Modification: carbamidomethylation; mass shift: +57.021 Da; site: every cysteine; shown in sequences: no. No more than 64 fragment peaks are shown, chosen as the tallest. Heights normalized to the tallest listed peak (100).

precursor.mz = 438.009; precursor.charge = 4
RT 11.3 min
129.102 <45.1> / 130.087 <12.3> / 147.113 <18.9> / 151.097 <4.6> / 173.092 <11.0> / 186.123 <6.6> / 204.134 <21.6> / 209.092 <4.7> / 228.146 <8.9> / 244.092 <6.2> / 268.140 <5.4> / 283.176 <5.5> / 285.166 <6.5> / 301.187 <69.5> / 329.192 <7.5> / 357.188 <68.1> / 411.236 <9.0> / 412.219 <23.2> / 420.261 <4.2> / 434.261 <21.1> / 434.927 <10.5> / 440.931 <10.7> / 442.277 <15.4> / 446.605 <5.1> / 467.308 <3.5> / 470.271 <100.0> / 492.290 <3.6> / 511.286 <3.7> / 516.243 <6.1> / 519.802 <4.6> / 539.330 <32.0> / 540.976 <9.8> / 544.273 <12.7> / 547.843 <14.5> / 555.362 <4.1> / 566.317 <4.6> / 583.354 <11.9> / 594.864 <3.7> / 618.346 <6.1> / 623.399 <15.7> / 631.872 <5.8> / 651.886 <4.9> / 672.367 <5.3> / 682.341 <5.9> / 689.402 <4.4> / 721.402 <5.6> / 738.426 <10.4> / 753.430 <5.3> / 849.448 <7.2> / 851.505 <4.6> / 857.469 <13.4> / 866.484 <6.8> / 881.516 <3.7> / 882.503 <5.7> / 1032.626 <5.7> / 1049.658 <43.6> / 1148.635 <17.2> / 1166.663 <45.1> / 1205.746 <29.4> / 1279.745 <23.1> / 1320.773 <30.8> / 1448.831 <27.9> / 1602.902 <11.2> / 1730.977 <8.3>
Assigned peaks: 147.113 = y1 +K; 204.134 = y2 +G; 301.187 = y3 +P; 151.097 = y3++; 544.273 = y5 +DQ; 672.367 = y6 +K; 882.503 = y8 +PL; 519.802 = y9++ +R; 1166.663 = y10 +Q; 1279.745 = y11 +I; 228.146 = b2 +RA; 357.188 = b3 +E; 470.271 = b4 +L; 583.354 = b5 +I; 434.261 = b7++ +QR; 539.330 = b9++ +PL; 1205.746 = b10 +K; 1320.773 = b11 +D; 440.931 = b11+++; 1448.831 = b12 +Q; 1602.902 = b14 +PG; 129.102 = y1-H2O; 130.087 = y1-NH3; 186.123 = y2-H2O; 411.236 = y4-H2O; 412.219 = y4-NH3; 283.176 = b5-H2O++; 594.864 = b10-NH3++; 651.886 = b11-H2O++; 329.192 = a3; 442.277 = a4; 555.362 = a5; 244.092 = DQ internal; 285.166 = QR internal
Possible peptides:
1. RAELIQRPLKDQPGK (99%)
PTMs: none
Calculated mass: 1748.0057 Da
Cleavages seen: 12 of 14
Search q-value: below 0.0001
Organism: Sordaria macrospora

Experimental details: Taxonomy: Sordaria macrospora. Sample details: strain: R19027 (wild type); genotype: wild type; genome: PRJNA391581; material: mycelium; time: 7 days; medium: BMM liquid medium; method: trypsin digestion, pH 8. Protease for the digest: trypsin.